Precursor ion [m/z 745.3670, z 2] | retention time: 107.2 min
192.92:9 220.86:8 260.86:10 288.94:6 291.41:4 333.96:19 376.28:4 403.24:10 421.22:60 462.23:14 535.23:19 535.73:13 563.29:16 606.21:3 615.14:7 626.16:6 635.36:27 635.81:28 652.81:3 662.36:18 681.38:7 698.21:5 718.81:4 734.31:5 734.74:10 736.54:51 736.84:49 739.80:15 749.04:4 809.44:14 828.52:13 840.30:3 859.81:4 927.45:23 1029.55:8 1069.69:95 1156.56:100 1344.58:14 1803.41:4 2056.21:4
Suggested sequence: GYLSPYFVTDAEK
Estimated confidence: 99%
Elemental formula: C70H100N14O22
Precursor mass error: +3.9 ppm
Explained intensity: 65%
Backbone bonds with an ion: 7 of 12
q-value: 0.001
Protein match: Chaperonin GroEL (groL, A0A975BVW0)
Position in protein: 197-209
Taxon: Desulfonema magnum
Measured neutral mass: 1488.719 Da
Residues whose order the peaks leave open: G1-Y2, P5-Y6, D10-K13
Interpreted peaks:
m/z 403.24: b4-H2O+
m/z 421.22: b4+
m/z 462.23: y4+
m/z 535.23: y9++
m/z 563.29: y5+
m/z 635.81: y11++
m/z 662.36: y6+
m/z 681.38: b6+
m/z 736.54: precursor-H2O++
m/z 809.44: y7+
m/z 828.52: b7+
m/z 927.45: b8+
m/z 1069.69: y9+
m/z 1156.56: y10+

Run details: The origin of the sample is Desulfonema magnum str. Montpellier. Recorded for this sample: material: cells; medium: succinate; extract: whole-cell lysate, in-solution tryptic digest (shotgun). The enzyme used for digestion was trypsin. Data were collected on Bruker Daltonics amaZon series. Fragment tolerance: 0.5 m/z.